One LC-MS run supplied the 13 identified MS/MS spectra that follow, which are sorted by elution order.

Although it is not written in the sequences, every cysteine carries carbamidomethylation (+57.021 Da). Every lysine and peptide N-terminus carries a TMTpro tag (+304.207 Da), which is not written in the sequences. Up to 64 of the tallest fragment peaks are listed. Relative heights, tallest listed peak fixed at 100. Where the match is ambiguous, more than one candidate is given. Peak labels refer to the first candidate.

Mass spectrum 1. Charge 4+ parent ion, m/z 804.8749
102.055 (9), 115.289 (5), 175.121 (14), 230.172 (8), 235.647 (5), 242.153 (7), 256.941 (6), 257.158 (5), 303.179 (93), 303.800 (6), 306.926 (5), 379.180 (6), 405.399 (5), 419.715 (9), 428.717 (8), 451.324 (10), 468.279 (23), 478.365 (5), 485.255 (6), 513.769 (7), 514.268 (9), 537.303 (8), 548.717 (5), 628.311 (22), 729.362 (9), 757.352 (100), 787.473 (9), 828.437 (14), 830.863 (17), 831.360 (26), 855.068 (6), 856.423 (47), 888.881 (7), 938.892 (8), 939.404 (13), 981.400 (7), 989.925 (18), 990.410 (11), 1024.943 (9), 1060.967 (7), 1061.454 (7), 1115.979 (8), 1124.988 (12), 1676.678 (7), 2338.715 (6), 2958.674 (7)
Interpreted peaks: {"immonium E": 102.055, "y1": 175.121, "internal LGA": 242.153, "y2": 303.179, "b1": 468.279, "b2": 628.311, "a3": 729.362, "b3": 757.352, "y13^2": 830.863, "y13^2 isotope": 831.360, "b4": 856.423, "y15^2": 938.892, "y17^2": 1024.943, "y20-NH3^2": 1115.979}
Best hit: YCEVLGAAATTDYNNNHEGREEDQR
How sure: very likely

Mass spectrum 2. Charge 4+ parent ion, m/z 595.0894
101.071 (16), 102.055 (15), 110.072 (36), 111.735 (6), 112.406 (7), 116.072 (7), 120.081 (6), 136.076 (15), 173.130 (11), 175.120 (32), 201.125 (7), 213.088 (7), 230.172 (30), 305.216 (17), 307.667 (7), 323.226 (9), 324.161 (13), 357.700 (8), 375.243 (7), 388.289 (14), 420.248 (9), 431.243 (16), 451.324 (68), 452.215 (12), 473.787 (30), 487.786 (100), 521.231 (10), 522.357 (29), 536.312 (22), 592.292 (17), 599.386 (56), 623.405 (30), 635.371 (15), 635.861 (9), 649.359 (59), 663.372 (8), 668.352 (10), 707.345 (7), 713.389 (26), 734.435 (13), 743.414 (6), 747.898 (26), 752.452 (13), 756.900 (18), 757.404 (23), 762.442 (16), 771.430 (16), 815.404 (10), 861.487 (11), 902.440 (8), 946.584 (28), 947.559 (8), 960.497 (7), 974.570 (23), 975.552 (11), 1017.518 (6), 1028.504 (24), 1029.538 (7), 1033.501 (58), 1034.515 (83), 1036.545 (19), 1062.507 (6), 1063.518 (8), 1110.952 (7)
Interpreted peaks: {"immonium Q": 101.071, "immonium E": 102.055, "tag ion": 305.216, "b1": 420.248, "b5^2": 431.243, "y1": 451.324, "internal PPEQ": 452.215, "b6^2": 487.786, "y2": 522.357, "b7^2": 536.312, "y3": 623.405, "b9^2": 649.359, "b10^2": 713.389, "y4-H2O": 734.435, "b11-H2O^2": 747.898, "y4": 752.452, "b11^2": 756.900, "b11^2 isotope": 757.404, "b5": 861.487, "b6": 974.570}
Best hit: DREVGIPPEQSLETAK
How sure: near certain

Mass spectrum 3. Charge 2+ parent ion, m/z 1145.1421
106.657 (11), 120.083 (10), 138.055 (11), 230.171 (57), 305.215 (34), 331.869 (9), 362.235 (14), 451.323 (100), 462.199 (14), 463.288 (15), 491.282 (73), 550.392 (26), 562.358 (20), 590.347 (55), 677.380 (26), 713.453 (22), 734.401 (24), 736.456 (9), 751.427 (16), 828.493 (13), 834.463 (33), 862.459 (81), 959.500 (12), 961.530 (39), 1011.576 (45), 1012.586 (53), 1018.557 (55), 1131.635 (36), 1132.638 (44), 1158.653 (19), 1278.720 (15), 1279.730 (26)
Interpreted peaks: {"immonium F": 120.083, "tag ion": 305.215, "b1": 362.235, "y1": 451.323, "internal PSNY": 462.199, "a2": 463.288, "b2": 491.282, "y2": 550.392, "a3": 562.358, "b3": 590.347, "b4": 677.380, "y3": 713.453, "b5": 734.401, "a6": 834.463, "b6": 862.459, "b7": 961.530, "y6": 1011.576, "y6 isotope": 1012.586, "b8": 1018.557, "b9": 1131.635, "b9 isotope": 1132.638, "y7": 1158.653, "b10": 1278.720}
Best hit: GEVSGQVGLFPSNYVK
How sure: near certain

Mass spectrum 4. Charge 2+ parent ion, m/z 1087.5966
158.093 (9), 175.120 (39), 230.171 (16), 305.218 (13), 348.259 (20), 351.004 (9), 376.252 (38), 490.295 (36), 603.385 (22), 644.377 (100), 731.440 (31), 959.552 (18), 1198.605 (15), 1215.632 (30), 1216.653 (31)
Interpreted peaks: {"y1-NH3": 158.093, "y1": 175.120, "tag ion": 305.218, "a1": 348.259, "b1": 376.252, "b2": 490.295, "b3": 603.385, "y5": 644.377, "b4": 731.440, "b6": 959.552, "y10-NH3": 1198.605, "y10": 1215.632}
Best hit: ANLQIDQINTDLNLER
How sure: very likely

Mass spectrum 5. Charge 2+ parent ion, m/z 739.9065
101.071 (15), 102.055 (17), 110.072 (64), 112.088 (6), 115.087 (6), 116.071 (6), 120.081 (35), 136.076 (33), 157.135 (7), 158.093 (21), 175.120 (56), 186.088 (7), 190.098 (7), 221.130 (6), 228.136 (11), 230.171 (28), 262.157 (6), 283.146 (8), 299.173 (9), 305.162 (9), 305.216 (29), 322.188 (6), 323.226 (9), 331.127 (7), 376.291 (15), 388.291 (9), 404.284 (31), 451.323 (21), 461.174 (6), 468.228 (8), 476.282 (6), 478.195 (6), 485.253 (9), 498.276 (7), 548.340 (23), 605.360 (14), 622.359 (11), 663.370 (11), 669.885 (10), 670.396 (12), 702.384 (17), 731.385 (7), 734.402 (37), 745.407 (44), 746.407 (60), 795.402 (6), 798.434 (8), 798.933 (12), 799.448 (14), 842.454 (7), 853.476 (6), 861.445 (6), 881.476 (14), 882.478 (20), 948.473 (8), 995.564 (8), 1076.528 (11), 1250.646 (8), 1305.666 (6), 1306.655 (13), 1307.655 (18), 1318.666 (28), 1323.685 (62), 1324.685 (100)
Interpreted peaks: {"immonium Q": 101.071, "immonium R-NH3": 112.088, "immonium F": 120.081, "immonium Y": 136.076, "y1-NH3": 158.093, "y1": 175.120, "y2-NH3": 305.162, "tag ion": 305.216, "y2": 322.188, "internal QSD": 331.127, "a1": 376.291, "b1": 404.284, "y3-NH3": 468.228, "internal QSDF": 478.195, "y3": 485.253, "precursor-NH3^2": 731.385, "b4": 734.402, "y5": 745.407, "a5": 853.476, "b5": 881.476}
Best hit: VQSDFIYFR
How sure: near certain
Probably mixed in: VSGDKNEEQVLNAIEAYTEHRPEITSR, charge 5, m/z 739.60; its peaks: y4 476.282, b3 548.340, b4 663.370, y6 702.384

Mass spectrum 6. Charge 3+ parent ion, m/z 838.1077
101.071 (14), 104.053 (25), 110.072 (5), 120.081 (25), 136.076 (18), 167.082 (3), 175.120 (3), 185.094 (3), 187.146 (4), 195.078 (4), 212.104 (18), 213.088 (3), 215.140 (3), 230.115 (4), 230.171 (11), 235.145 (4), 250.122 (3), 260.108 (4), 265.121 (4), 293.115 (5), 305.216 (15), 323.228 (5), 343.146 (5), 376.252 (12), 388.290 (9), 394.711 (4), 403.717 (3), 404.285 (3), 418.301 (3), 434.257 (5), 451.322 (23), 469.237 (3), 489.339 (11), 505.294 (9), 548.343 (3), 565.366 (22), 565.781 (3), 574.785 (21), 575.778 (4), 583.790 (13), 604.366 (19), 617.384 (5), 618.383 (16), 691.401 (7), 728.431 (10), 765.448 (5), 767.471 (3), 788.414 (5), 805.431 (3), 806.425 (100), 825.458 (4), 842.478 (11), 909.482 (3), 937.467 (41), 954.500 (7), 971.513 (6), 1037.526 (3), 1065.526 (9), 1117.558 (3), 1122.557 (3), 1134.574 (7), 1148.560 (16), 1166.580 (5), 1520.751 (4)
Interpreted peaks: {"immonium Q": 101.071, "immonium M": 104.053, "immonium Y": 136.076, "internal TL-CO": 187.146, "internal QT-H2O": 212.104, "internal TL": 215.140, "internal QT": 230.115, "internal MQ": 260.108, "internal YE-CO": 265.121, "internal YE": 293.115, "tag ion": 305.216, "b1": 376.252, "y1": 451.322, "b2": 489.339, "y2-NH3": 548.343, "y2": 565.366, "b3": 604.366, "b4": 691.401, "y3": 728.431, "b5": 806.425, "y4": 842.478, "b6": 937.467, "y5-NH3": 954.500, "y5": 971.513, "a7": 1037.526, "b7": 1065.526, "y6-NH3": 1117.558, "y6": 1134.574, "b8-H2O": 1148.560, "b8": 1166.580}
Best hit: ALDSDMQTLVYENYNK
How sure: near certain

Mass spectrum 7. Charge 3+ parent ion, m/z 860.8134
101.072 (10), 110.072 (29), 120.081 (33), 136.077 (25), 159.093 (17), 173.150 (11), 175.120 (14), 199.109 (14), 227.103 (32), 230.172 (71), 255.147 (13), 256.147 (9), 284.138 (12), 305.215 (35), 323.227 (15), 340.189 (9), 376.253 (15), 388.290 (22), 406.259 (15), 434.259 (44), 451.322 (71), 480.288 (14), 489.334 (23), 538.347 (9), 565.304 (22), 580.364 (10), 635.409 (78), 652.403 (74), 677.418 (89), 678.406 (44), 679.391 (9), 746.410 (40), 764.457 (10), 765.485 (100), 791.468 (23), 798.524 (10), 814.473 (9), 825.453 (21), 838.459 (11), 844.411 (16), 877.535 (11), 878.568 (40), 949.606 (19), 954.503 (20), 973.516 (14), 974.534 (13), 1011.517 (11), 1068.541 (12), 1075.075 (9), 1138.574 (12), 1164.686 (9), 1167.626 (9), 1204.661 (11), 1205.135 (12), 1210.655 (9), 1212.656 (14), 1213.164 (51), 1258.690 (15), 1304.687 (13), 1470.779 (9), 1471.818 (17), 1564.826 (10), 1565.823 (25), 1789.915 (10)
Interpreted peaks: {"immonium F": 120.081, "immonium W": 159.093, "tag ion": 305.215, "internal LEP": 340.189, "a1": 406.259, "b1": 434.259, "y1": 451.322, "y6-NH3^2": 480.288, "b2": 565.304, "y3": 635.409, "y4": 764.457, "b4": 825.453, "y5": 877.535, "b5": 954.503, "b14^2": 973.516, "b6": 1011.517, "b7": 1068.541}
Best hit: EMLFEGGPRPWVLEPSK
How sure: near certain

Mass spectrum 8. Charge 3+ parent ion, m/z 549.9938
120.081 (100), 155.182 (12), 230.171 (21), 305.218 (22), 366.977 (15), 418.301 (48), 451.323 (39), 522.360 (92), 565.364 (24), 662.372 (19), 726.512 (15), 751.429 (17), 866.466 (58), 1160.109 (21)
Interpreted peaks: {"immonium F": 120.081, "tag ion": 305.218, "b1": 418.301, "y1": 451.323, "y2": 522.360, "b2": 565.364, "b4": 751.429, "b5": 866.466}
Best hit: IFGEDFIAK
How sure: near certain

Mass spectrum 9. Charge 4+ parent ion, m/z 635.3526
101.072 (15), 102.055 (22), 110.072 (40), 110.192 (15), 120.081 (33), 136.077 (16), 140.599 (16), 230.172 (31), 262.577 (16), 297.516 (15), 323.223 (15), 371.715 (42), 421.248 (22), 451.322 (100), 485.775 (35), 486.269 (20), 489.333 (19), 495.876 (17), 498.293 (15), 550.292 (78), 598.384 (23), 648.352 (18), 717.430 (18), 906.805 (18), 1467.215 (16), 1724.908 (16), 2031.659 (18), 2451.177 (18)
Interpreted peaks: {"immonium Q": 101.072, "immonium E": 102.055, "immonium H": 110.072, "immonium F": 120.081, "b4^2": 371.715, "b5^2": 421.248, "y1": 451.322, "b6^2": 485.775, "b7^2": 550.292, "b9-H2O^2": 648.352}
Best hit: HTQAVEELTEQLEQFK
How sure: very likely

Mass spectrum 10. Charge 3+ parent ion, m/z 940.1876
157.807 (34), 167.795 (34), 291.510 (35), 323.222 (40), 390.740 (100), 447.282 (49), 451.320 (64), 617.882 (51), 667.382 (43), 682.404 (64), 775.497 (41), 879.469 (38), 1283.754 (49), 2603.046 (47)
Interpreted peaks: {"b4^2": 390.740, "b5^2": 447.282, "y1": 451.320, "b8^2": 617.882, "b3": 667.382, "b9^2": 682.404, "y5-H2O": 879.469}
Best hit: QPHILLLDEATSALDTESEK
How sure: very likely

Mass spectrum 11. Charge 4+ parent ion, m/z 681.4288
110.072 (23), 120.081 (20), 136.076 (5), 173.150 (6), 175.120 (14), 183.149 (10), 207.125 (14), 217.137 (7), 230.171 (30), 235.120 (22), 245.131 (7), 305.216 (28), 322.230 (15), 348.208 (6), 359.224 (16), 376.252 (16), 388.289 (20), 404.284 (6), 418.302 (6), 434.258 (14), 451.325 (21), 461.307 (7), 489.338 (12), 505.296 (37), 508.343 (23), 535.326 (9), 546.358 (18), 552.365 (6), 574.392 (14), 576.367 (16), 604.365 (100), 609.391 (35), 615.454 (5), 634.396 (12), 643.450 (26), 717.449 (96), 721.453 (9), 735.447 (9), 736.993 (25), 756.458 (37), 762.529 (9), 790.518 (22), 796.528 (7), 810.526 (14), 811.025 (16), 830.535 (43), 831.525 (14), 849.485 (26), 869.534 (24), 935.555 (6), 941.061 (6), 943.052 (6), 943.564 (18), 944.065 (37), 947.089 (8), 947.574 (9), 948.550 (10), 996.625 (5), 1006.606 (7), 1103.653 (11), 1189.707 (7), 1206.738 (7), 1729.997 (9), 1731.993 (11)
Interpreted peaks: {"immonium H": 110.072, "immonium F": 120.081, "internal PH-CO": 207.125, "internal PH": 235.120, "internal FP": 245.131, "tag ion": 305.216, "b1": 434.258, "y1": 451.325, "b2": 505.296, "y2": 508.343, "a3": 576.367, "b3": 604.365, "y3": 609.391, "internal PIK": 643.450, "b4": 717.449, "b8^2": 736.993, "y4": 756.458, "internal PIKF": 790.518, "b9^2": 810.526, "b9^2 isotope": 811.025, "b5": 830.535, "y11^2": 947.089, "y6": 1006.606, "y7": 1103.653}
Best hit: EAVILPIKFPHLFTGK
How sure: near certain

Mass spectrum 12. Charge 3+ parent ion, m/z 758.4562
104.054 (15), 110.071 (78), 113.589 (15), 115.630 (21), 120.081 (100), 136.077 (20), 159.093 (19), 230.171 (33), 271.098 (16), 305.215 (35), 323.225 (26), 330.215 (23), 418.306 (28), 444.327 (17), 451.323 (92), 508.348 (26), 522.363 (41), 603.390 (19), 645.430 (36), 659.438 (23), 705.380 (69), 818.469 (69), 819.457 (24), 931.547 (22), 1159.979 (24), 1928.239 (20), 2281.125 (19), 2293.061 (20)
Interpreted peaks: {"immonium H": 110.071, "immonium F": 120.081, "tag ion": 305.215, "y3^2": 330.215, "b1": 418.306, "y1": 451.323, "y2": 522.363, "b4": 705.380, "b5": 818.469, "b6": 931.547}
Best hit: LDGDIILGGLFPVHAK
How sure: very likely

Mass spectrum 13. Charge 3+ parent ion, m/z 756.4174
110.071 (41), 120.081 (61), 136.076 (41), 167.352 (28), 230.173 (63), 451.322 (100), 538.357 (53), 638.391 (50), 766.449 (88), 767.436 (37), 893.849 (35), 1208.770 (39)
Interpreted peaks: {"immonium Y": 136.076, "y1": 451.322, "y2": 538.357, "b3": 638.391, "b4": 766.449}
Best hit: YAVQVAEGMAYLESK
How sure: very likely

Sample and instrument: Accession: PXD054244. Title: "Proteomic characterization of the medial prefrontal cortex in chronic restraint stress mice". Sample from Mus musculus. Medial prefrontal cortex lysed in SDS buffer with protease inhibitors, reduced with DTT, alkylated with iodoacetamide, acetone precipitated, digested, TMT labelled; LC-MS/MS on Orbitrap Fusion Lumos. Conditions of this sample: material: medial prefrontal cortex. Digest: trypsin. Run on Orbitrap Fusion Lumos.